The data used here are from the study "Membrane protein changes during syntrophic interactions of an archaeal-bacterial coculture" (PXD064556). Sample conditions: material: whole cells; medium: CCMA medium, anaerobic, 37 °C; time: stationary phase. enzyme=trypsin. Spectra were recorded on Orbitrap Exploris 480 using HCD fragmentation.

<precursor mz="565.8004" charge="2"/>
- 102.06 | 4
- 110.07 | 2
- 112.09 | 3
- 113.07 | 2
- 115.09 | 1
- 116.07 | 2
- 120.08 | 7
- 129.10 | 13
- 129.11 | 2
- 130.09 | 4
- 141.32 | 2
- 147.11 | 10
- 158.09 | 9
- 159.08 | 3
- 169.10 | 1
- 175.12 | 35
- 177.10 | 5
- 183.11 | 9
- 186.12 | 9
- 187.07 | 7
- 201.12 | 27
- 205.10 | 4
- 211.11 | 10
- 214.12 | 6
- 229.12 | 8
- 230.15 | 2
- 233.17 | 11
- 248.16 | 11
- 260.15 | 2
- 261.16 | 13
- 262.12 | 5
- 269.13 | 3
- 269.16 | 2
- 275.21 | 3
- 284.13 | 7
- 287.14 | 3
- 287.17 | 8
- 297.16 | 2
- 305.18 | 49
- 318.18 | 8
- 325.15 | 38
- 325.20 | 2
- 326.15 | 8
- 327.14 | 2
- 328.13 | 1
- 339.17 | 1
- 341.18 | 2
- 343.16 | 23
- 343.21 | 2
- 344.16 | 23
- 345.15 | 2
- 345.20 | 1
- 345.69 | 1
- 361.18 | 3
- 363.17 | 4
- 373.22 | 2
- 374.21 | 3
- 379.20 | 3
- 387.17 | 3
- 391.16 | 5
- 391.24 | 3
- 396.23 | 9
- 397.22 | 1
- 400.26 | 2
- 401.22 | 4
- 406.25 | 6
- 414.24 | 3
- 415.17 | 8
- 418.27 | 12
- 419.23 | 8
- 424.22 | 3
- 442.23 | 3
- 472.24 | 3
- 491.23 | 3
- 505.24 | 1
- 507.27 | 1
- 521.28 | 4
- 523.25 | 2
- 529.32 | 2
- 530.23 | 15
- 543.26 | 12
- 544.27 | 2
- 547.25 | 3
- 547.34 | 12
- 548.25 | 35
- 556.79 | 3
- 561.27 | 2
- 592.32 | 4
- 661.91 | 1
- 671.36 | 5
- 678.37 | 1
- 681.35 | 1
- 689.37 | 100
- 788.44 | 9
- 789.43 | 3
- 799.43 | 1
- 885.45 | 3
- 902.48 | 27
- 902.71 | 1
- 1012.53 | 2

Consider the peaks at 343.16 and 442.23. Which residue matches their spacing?
With a residue mass of 99.07, valine (V) matches the gap of 99.07.

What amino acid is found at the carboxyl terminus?
Lysine, symbol K.

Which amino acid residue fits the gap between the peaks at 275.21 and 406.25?
The residue mass of methionine (M) is 131.04, which matches the gap of 131.04.

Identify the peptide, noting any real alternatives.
{"EVNVPADMKK": "99%"}

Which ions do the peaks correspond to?
102.06 -> a1, 129.10 -> y1-H2O, 130.09 -> y1-NH3, 147.11 -> y1, 201.12 -> a2, 211.11 -> b2-H2O, 229.12 -> b2, 275.21 -> y2, 284.13 -> int(PAD), 325.15 -> b3-H2O, 343.16 -> b3, 406.25 -> y3, 414.24 -> a4, 415.17 -> int(PADM), 424.22 -> b4-H2O, 442.23 -> b4, 521.28 -> y4, 543.26 -> int(PADMK), 556.79 -> precursor-H2O++, 592.32 -> y5, 671.36 -> y6-H2O, 689.37 -> y6, 788.44 -> y7, 885.45 -> y8-NH3, 902.48 -> y8

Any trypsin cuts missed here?
1; cleavage was missed after K9.